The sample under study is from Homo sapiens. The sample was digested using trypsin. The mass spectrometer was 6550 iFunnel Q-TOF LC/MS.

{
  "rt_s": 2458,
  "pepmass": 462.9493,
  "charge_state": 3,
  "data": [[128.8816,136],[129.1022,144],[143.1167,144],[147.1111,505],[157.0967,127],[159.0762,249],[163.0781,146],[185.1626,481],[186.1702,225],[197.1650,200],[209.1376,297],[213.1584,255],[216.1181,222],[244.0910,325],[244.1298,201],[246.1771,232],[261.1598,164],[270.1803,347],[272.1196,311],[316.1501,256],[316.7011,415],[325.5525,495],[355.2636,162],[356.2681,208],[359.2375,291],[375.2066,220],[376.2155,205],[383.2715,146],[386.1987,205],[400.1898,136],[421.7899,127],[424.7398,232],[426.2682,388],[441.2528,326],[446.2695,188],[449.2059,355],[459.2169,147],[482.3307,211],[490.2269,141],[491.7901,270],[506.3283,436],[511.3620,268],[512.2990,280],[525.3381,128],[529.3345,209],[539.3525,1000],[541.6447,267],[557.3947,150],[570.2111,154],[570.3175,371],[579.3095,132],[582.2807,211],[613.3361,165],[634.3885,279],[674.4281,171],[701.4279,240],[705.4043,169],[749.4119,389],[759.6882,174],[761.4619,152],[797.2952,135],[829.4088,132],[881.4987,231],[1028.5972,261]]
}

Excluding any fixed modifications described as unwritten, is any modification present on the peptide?
The answer is no.

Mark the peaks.
147.1111 = y1, 246.1771 = y2, 506.3283 = y4, 634.3885 = y5, 749.4119 = y6, 375.2066 = y6²⁺, 424.7398 = y7²⁺, 213.1584 = b2, 270.1803 = b3, 383.2715 = b4, 482.3307 = b5, 539.3525 = b6, 881.4987 = b9, 129.1022 = y1-H2O, 185.1626 = a2, 272.1196 = internal GVD, 490.2269 = internal VDQF

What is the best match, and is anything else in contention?
IVGLVGVDQFLVK (very high, 99%)

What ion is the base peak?
mz=539.3525; ion=b6; description=the first 6 residues (IVGLVG), charge 1+